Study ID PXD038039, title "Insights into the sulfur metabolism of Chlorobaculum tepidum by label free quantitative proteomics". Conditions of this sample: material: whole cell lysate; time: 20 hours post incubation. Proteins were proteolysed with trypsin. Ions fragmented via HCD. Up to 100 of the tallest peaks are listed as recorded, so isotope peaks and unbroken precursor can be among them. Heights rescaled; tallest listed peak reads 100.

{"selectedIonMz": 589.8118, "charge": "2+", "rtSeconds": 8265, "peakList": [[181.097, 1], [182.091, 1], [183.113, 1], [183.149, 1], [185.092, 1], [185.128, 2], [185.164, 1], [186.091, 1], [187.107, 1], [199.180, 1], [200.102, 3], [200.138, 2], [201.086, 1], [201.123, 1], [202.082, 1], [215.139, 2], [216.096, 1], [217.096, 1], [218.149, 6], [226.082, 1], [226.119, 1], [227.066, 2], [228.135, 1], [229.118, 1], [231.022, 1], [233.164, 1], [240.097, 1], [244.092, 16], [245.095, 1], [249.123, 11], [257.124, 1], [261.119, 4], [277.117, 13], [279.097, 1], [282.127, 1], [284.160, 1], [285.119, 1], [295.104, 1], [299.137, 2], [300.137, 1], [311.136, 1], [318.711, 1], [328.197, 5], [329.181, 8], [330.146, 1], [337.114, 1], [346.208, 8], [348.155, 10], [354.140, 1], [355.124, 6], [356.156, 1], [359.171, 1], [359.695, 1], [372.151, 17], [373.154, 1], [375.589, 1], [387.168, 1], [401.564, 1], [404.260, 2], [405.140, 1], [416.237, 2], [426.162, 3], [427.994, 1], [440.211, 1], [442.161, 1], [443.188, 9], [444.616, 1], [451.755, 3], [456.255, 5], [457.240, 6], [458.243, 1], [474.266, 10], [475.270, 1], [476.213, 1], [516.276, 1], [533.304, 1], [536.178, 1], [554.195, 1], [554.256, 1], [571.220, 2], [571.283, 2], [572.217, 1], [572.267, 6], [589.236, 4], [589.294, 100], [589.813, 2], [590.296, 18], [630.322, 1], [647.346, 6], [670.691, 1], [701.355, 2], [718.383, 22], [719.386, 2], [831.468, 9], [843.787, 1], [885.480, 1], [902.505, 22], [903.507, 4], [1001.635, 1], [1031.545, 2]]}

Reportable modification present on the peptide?
No modification to report.

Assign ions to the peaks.
y3 +TKR	404.260
y4 +E	533.304
y5 +N	647.346
y6 +A	718.383
y6^2	359.695
y7 +I	831.468
y7^2	416.237
y8 +A	902.505
y8^2	451.755
y9 +E	1031.545
y9^2	516.276
b2 +FE	277.117
b3 +A	348.155
y5-NH3	630.322
y6-NH3	701.355
y8-NH3	885.480
b3-H2O	330.146
a2	249.123
p^2	589.813
y6 isotope	719.386
y8 isotope	903.507

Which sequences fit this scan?
#1 FEAIANETKR (confident)

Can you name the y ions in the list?
y3, y4, y5, y6, y7, y8 and y9.

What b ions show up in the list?
b2 and b3.

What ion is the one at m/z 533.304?
The identity of the m/z 533.304 peak is y4: the last 4 residues (ETKR), charge 1+.

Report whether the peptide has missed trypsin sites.
1 missed: after K9.